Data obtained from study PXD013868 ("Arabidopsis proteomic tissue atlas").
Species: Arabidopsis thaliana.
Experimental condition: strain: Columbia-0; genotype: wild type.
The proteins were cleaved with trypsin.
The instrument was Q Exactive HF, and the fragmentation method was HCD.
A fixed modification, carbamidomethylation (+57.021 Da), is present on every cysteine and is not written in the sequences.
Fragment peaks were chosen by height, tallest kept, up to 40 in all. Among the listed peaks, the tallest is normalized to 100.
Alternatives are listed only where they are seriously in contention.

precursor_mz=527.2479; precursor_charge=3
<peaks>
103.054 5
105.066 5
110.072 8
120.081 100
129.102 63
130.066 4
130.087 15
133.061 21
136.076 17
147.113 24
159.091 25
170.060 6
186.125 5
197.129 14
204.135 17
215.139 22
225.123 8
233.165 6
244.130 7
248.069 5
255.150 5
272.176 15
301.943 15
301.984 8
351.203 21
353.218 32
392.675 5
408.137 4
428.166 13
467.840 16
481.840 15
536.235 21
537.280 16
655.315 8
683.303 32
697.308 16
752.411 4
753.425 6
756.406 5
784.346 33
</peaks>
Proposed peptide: KDEYFLSCWFGK
Match confidence: 99%
Alternative assignments: none
Formula: C75H102N16O20S | Error: +2.6 ppm | Matched intensity: 64% | Bond coverage: 9 of 11 | Observed mass: 1578.722 Da
Peak labels: y1+ at 147.11; y2+ at 204.14; y3+ at 351.20; y4+ at 537.28; y5+ at 697.31; y6+ at 784.35; y6++ at 392.68; b2+ at 244.13; b4+ at 536.24; b5+ at 683.30; y1-H2O+ at 129.10; y1-NH3+ at 130.09; y2-H2O+ at 186.13; internal-SC at 248.07; internal-DEY at 408.14; F immonium at 120.08; Y immonium at 136.08; W immonium at 159.09